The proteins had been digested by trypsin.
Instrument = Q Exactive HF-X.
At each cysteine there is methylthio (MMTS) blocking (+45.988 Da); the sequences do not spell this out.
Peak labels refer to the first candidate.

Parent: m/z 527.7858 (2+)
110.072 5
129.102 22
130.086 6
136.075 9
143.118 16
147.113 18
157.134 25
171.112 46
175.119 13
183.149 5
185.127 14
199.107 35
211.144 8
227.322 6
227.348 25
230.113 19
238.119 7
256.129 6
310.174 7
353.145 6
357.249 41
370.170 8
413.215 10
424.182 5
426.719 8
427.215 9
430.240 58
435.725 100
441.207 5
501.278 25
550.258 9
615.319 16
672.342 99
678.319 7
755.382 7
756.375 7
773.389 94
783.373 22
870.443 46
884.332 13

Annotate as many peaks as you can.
{"y1 +R": 175.119, "y4 +PAS": 430.240, "y5 +A": 501.278, "y6 +N": 615.319, "y7 +G": 672.342, "y8 +T": 773.389, "y9 +P": 870.443, "y9²⁺": 435.725, "b2 +LA": 185.127, "y4-NH3": 413.215, "y8-H2O": 755.382, "y9-H2O²⁺": 426.719, "y9-NH3²⁺": 427.215, "a2": 157.134, "internal PT-CO": 171.112, "internal PT": 199.107, "internal PTG-H2O": 238.119, "internal PTG": 256.129, "internal PTGN": 370.170, "internal PTGNA": 441.207}

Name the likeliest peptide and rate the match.
LAPTGNAPASR, 0.99

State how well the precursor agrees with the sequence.
m/z calculated: 527.7856. Resulting error: +0.3 ppm.

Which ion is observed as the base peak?
At m/z 435.725: y9²⁺, corresponding to the last 9 residues (PTGNAPASR), charge 2+.

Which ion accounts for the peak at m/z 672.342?
The identity of the m/z 672.342 peak is y7: the last 7 residues (GNAPASR), charge 1+.

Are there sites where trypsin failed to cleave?
No, none.